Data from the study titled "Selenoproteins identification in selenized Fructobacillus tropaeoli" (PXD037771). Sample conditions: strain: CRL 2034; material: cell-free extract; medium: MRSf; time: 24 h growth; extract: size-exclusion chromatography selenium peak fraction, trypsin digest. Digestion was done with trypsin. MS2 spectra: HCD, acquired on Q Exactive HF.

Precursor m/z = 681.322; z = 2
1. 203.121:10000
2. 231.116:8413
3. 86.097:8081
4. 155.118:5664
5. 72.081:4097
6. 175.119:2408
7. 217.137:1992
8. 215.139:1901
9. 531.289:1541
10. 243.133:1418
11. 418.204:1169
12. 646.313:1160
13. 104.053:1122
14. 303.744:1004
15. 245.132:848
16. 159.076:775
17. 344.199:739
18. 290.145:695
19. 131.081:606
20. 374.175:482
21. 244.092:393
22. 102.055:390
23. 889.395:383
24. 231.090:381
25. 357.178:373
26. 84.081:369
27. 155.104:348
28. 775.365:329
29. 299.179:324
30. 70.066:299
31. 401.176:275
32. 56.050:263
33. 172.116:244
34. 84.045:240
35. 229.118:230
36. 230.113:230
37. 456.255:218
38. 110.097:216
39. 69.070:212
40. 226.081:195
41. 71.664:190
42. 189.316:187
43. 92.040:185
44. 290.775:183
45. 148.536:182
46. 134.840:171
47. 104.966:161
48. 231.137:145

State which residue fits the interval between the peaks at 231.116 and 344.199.
A difference of 113.083 is observed; it matches leucine or isoleucine (L/I), residue mass 113.084.

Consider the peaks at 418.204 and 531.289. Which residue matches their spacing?
Delta = 113.085; match: leucine or isoleucine (L/I) (residue mass 113.084).

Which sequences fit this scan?
VMIENEDLQDR [confident, 99%]

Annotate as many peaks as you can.
175.119 = y1 +R | 290.145 = y2 +D | 418.204 = y3 +Q | 531.289 = y4 +L | 646.313 = y5 +D | 775.365 = y6 +E | 889.395 = y7 +N | 231.116 = b2 +VM | 344.199 = b3 +I | 401.176 = y3-NH3 | 203.121 = a2 | 215.139 = int. IE-CO | 217.137 = int. MI-CO | 226.081 = int. EN-H2O | 229.118 = int. DL | 243.133 = int. IE | 244.092 = int. EN | 245.132 = int. MI | 357.178 = int. IEN | 374.175 = int. MIE | 72.081 = immonium V | 84.045 = immonium E-H2O | 86.097 = immonium L/I | 102.055 = immonium E | 104.053 = immonium M